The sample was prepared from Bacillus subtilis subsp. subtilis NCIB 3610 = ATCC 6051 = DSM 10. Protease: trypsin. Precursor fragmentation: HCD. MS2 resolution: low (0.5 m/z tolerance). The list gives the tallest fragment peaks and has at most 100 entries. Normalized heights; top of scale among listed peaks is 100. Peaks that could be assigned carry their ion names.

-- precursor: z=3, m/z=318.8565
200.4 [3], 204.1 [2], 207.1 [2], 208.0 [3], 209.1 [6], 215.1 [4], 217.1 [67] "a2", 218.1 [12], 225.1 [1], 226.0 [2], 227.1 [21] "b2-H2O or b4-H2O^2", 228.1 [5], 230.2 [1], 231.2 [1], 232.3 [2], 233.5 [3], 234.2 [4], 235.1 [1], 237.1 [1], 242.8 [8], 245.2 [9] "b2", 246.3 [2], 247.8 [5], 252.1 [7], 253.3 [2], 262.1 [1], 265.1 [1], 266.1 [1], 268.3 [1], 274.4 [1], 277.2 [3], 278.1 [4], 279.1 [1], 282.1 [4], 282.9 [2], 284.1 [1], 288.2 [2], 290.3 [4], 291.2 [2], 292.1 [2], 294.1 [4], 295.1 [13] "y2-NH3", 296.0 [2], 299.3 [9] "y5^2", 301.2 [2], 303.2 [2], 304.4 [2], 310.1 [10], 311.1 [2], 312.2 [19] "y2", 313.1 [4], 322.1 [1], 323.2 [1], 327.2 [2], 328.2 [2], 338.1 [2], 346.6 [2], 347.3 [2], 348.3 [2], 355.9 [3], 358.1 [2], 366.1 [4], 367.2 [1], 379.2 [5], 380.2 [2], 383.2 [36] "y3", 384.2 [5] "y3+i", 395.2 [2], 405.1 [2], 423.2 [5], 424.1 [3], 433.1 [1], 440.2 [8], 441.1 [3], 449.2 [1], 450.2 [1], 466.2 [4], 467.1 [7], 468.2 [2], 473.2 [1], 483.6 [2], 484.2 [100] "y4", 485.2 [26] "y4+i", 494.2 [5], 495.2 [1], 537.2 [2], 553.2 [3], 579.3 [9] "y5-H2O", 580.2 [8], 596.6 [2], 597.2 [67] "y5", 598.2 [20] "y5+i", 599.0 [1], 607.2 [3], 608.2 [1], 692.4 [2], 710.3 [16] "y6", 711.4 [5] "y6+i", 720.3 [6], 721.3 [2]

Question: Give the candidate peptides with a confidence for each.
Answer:
1) MILLTAHR, probability 99%